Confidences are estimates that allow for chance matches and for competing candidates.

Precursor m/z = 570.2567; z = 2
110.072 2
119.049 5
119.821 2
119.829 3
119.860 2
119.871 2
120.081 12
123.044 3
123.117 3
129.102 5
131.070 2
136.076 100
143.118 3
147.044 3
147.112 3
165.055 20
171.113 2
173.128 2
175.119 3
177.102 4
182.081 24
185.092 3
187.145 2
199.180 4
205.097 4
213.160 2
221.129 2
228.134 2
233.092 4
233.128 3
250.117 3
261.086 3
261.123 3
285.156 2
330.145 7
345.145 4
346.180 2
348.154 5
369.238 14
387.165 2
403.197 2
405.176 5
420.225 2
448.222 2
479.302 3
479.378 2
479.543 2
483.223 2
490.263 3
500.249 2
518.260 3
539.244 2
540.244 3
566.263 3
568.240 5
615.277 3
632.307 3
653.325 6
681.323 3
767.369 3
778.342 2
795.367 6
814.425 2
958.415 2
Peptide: YPSYGLNYY, very high
Modified residues: none
Molecular formula: C56H70N10O16
Error: +1.5 ppm
Bond coverage: 6 of 8
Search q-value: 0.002
From protein: Kappa-casein (CSN3, P02668)
Protein positions: 56-64
Neutral mass: 1138.499 Da
Peaks accounted for:
| m/z | ion |
|---|---|
| 182.081 | y1 +Y |
| 345.145 | y2 +Y |
| 261.123 | b2 +YP |
| 348.154 | b3 +S |
| 568.240 | b5 +YG |
| 681.323 | b6 +L |
| 795.367 | b7 +N |
| 330.145 | b3-H2O |
| 778.342 | b7-NH3 |
| 233.128 | a2 |
| 540.244 | a5 |
| 653.325 | a6 |
| 767.369 | a7 |
| 143.118 | int(GL-CO) |
| 171.113 | int(GL) |
| 185.092 | int(PS) |
| 228.134 | int(LN) |
| 285.156 | int(GLN) |
| 405.176 | int(PSYG) |
| 448.222 | int(YGLN) |
| 518.260 | int(PSYGL) |
| 632.307 | int(PSYGLN) |
| 136.076 | Y immonium |

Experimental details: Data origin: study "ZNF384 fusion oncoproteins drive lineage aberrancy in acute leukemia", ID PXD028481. The biological material was derived from Homo sapiens. Sample conditions: extract: RIME chromatin immunoprecipitation. The digesting enzyme was trypsin. Acquisition details: instrument Q Exactive, fragmentation HCD.